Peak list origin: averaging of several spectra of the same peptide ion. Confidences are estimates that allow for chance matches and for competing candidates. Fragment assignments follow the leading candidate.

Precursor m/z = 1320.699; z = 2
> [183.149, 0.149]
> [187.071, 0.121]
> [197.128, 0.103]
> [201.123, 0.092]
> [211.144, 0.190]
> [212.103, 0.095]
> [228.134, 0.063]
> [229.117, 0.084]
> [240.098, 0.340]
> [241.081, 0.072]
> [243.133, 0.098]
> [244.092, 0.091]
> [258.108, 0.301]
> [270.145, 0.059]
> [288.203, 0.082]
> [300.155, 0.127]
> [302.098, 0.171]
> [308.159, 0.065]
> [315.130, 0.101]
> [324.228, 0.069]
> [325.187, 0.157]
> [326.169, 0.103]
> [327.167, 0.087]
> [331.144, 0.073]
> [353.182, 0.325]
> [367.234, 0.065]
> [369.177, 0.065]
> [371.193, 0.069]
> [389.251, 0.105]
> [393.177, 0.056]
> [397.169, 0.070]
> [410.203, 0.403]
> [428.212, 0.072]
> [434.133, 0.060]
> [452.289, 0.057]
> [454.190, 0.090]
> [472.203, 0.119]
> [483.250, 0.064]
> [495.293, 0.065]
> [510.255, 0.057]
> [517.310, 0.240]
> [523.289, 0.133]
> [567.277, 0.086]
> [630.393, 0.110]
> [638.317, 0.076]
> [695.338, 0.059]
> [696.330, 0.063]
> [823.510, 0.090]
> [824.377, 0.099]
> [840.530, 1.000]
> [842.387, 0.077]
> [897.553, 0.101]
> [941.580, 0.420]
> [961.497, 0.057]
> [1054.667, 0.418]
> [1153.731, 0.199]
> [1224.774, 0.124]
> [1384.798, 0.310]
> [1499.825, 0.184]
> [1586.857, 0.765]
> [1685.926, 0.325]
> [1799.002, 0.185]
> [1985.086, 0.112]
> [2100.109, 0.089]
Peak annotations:
ion	m/z
y2	288.20
y3	389.25
y4	517.31
y5	630.39
y7	840.53
y8	941.58
y9	1054.67
y10	1153.73
y11	1224.77
y12	1384.80
y13	1499.83
y14	1586.86
y15	1685.93
y16	1799.00
y18	1985.09
y19	2100.11
b2	258.11
b3	371.19
b4	428.21
b8	842.39
y7-NH3	823.51
b2-H2O	240.10
b2-NH3	241.08
b3-H2O	353.18
b4-H2O	410.20
b5-H2O	523.29
b6-H2O	638.32
b7-H2O	695.34
b8-H2O	824.38
internal-PL-CO	183.15
internal-GE	187.07
internal-LD-CO	201.12
internal-PL	211.14
internal-LD	229.12
internal-EL	243.13
internal-GEL	300.16
internal-DGE	302.10
internal-PLI	324.23
internal-C[Carbamidomethyl]AV	331.14
internal-SDC[Carbamidomethyl]A	434.13
internal-PLIQ	452.29
Likeliest peptide: EQLGLDGELVSDC[Carbamidomethyl]AVLTPLIQTLR
Probability: 0.99
Modifications: carbamidomethylation on C13; Chemical formula: C114H194N30O39S; Calculated monoisotopic mass: 2639.3840 Da; Protein match: Carbamoyl dehydratase HypE (hypE, P24193); Location: 188-211; Species: Escherichia coli; Residues the ladder does not order: E1-Q2, G7-E8, P18-L19, L23-R24

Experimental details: Taxon: Escherichia coli. The peptide ions were fragmented by HCD.